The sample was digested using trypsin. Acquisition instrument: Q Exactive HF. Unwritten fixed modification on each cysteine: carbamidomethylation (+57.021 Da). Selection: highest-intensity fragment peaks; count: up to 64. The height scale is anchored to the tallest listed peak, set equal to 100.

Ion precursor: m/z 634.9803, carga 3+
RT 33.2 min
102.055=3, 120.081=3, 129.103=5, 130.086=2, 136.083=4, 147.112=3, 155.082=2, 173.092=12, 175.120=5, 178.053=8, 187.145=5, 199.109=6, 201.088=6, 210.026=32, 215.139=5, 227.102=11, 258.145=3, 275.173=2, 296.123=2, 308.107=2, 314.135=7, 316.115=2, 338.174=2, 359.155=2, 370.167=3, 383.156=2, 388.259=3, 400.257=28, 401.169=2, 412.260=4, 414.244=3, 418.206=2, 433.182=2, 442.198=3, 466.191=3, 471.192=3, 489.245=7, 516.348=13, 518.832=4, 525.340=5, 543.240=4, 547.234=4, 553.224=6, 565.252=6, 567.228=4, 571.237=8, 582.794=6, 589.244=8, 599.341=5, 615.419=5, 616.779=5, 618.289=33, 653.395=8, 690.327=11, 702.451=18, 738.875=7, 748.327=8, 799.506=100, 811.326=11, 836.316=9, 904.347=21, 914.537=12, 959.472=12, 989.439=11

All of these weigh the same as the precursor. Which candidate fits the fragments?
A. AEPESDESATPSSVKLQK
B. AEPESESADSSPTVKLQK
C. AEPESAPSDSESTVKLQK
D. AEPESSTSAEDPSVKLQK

AEPESSTSAEDPSVKLQK, labeled D. Matched b and y ions stand at 8 for A, 7 for B, 7 for C and 11 for D.

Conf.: very strong, 99%
Peak labels:
147.112  y1
275.173  y2
388.259  y3
516.348  y4
615.419  y5
702.451  y6
799.506  y7
400.257  y7^2+
914.537  y8
738.875  y14^2+
201.088  b2
129.103  y1-18
130.086  y1-17
258.145  y2-17
173.092  a2
296.123  internal PES-18
314.135  internal PES
316.115  internal AED
401.169  internal PESS
412.260  internal PSVK
525.340  internal PSVKL
589.244  internal PESSTS
102.055  imm(E)